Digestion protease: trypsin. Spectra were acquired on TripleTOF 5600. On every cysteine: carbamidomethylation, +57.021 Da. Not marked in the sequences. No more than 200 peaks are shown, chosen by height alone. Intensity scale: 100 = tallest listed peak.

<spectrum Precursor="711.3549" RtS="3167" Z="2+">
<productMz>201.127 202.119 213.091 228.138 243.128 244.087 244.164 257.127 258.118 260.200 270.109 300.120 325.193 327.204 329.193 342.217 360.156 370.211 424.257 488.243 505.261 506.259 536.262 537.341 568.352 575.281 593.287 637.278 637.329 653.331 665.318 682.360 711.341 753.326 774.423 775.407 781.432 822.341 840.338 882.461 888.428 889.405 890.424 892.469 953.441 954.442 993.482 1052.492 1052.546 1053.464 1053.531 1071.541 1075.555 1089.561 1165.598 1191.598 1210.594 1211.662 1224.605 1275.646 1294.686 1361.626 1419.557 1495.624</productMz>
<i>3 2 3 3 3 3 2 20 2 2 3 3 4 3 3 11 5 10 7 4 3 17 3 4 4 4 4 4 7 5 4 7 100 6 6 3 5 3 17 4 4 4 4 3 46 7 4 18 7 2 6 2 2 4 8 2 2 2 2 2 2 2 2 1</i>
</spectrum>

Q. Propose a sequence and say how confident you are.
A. AANLVLSCSPDFK
Conf.: 99%
Also possible: none

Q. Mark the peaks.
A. 257.13 b(3), 300.12 internal SPD, 327.20 internal NLV, 342.22 a(4), 360.16 internal PDF, 370.21 b(4), 488.24 y(4)-H2O, 506.26 y(4), 575.28 y(5)-H2O, 593.29 y(5), 753.33 y(6), 822.34 y(7)-H2O, 953.44 y(8), 954.44 y(8) 13C, 1052.49 y(9), 1165.60 y(10)

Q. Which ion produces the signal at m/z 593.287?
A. Peak m/z 593.287 -> y(5): the last 5 residues (SPDFK), charge 1+.

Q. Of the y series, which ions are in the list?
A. y4, y5, y6, y8, y9 and y10.

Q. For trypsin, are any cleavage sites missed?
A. None were missed.

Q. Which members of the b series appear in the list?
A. b3 and b4.